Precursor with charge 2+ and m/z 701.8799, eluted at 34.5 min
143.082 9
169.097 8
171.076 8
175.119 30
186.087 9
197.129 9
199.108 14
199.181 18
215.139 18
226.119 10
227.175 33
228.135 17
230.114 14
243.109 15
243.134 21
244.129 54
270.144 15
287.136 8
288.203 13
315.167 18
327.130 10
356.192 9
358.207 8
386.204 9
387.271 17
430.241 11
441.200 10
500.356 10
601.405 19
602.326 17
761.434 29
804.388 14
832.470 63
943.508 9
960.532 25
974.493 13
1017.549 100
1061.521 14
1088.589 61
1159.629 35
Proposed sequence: SGVAAGQAC(cam)TIVLR
Reliability: 0.99
Competing matches: none
Mods: carbamidomethylation on C9; Calculated monoisotopic mass: 1401.7398 Da; Cleavages seen: 11 of 13; Precursor neutral mass: 1401.745 Da; Peptide ends: one end was not made by the enzyme
Peak assignments: 143.082 [int(AA)], 175.119 [y1], 186.087 [int(GQ)], 197.129 [int(TI-H2O)], 215.139 [int(TI)], 226.119 [b3-H2O], 228.135 [int(GVA)], 244.129 [b3], 288.203 [y2], 315.167 [b4], 358.207 [a5], 386.204 [b5], 387.271 [y3], 500.356 [y4], 601.405 [y5], 761.434 [y6], 832.470 [y7], 943.508 [y8-NH3], 960.532 [y8], 1017.549 [y9], 1088.589 [y10], 1159.629 [y11]

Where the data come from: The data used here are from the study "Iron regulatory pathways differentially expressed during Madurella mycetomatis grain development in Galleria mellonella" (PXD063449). The sample analysed here came from Madurella mycetomatis. Recorded for this sample: strain: MM55; material: mycelia; treatment: iron limitation; time: 7 days; medium: iron-deplete yeast nitrogen base with glucose and glutamine, pH 6.5; extract: SDS lysate, FASP tryptic digest. Digestion was done with trypsin. Spectra were recorded on Q Exactive using HCD fragmentation.